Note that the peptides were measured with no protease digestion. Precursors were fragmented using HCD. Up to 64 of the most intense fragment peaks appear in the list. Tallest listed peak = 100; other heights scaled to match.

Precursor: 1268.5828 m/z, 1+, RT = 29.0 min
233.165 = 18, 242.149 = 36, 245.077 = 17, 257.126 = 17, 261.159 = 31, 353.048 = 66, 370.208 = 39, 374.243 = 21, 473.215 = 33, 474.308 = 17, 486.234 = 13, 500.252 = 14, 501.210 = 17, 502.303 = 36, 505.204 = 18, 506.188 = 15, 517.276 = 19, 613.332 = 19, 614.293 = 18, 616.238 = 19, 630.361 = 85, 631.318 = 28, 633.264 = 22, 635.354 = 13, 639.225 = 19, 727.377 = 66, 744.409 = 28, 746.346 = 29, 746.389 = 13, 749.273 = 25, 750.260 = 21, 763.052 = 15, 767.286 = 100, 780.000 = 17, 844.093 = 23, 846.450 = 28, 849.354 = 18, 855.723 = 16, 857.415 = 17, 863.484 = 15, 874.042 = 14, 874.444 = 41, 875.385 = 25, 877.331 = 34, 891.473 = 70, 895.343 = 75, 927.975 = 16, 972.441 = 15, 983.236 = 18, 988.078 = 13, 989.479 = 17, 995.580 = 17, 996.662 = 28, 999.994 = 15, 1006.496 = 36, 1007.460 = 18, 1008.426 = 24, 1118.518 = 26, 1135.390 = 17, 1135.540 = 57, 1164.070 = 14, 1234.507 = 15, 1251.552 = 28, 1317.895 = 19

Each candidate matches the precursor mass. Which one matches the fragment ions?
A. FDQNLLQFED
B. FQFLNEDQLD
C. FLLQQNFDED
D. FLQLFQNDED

(C)

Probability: 0.99
Marked peaks:
639.225,y5
767.286,y6
895.343,y7
1008.426,y8
261.159,b2
374.243,b3
502.303,b4
630.361,b5
744.409,b6
891.473,b7
1006.496,b8
1135.540,b9
245.077,y2-H2O
749.273,y6-H2O
750.260,y6-NH3
877.331,y7-H2O
613.332,b5-NH3
727.377,b6-NH3
874.444,b7-NH3
989.479,b8-NH3
1118.518,b9-NH3
233.165,a2
474.308,a4
863.484,a7
1251.552,parent-NH3
242.149,internal-LQ
257.126,internal-QQ
370.208,internal-LQQ
505.204,internal-QNFD
506.188,internal-NFDE